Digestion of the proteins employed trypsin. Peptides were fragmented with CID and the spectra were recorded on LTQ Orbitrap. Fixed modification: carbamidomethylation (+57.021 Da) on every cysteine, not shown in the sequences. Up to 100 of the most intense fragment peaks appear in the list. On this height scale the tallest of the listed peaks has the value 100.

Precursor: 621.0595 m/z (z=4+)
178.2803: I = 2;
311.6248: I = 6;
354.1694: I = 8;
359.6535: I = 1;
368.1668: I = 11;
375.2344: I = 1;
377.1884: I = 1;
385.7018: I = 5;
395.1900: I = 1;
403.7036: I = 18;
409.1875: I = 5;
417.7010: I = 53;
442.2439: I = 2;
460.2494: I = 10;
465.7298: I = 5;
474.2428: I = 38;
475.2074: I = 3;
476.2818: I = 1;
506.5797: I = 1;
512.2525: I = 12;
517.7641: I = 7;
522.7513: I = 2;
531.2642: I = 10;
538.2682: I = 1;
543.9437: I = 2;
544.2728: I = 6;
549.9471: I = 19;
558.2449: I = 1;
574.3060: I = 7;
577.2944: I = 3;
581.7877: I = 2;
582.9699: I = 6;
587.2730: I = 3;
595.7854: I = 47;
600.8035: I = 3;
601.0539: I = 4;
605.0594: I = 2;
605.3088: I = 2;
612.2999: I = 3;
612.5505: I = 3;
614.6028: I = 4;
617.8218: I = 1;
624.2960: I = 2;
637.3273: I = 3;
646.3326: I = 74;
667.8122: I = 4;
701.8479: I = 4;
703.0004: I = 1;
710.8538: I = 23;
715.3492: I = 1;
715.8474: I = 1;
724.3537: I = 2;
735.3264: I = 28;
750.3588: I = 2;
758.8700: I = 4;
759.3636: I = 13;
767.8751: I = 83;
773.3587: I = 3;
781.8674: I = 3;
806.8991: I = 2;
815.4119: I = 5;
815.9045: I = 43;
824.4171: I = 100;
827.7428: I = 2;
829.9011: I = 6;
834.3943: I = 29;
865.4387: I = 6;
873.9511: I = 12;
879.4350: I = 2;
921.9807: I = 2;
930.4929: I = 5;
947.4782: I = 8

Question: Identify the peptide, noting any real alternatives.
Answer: RNM(+15.99)GM(+15.99)IVINEGSLDGTRETLSR
Match confidence: firm

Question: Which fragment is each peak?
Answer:
311.6248	b5^2
359.6535	b6-NH3^2
368.1668	b6^2
375.2344	y3
409.1875	b7-NH3^2
417.7010	b7^2
460.2494	y8^2
465.7298	b8-NH3^2
474.2428	b8^2
475.2074	b4
476.2818	y4
512.2525	y14^3
517.7641	y9^2
522.7513	b9-NH3^2
531.2642	b9^2
549.9471	y15^3
558.2449	b5-CH4SO
574.3060	y10^2
582.9699	y16^3
587.2730	b10-NH3^2
595.7854	b10^2
605.0594	parent-CH4SO^4
605.3088	parent-CH4SO^4 13C
617.8218	y11^2
624.2960	b11^2
637.3273	y12-H2O^2
646.3326	y12^2
667.8122	b12^2
701.8479	y13-H2O^2
703.0004	b19^3
710.8538	y13^2
715.3492	b13-H2O^2
715.8474	b13-NH3^2
724.3537	b13^2
735.3264	b6
758.8700	y14-H2O^2
759.3636	y14-NH3^2
767.8751	y14^2
773.3587	b14-NH3^2
781.8674	b14^2
815.4119	y15-H2O^2
815.9045	y15-NH3^2
824.4171	y15^2
827.7428	parent^3
834.3943	b7
865.4387	y16-NH3^2
873.9511	y16^2
921.9807	y17-NH3^2
930.4929	y17^2
947.4782	b8

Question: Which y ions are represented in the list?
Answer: y3, y4, y8, y9, y10, y11, y12, y13, y14, y15, y16 and y17.

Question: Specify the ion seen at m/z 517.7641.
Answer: Identity of m/z 517.7641: y9^2 - the last 9 residues (DGTRETLSR), charge 2+.

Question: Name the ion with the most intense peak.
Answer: m/z 824.4171, ion y15^2, the last 15 residues (INEGSLDGTRETLSR), charge 2+.

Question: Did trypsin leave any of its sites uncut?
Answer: 2, C-terminal to R1 and R17.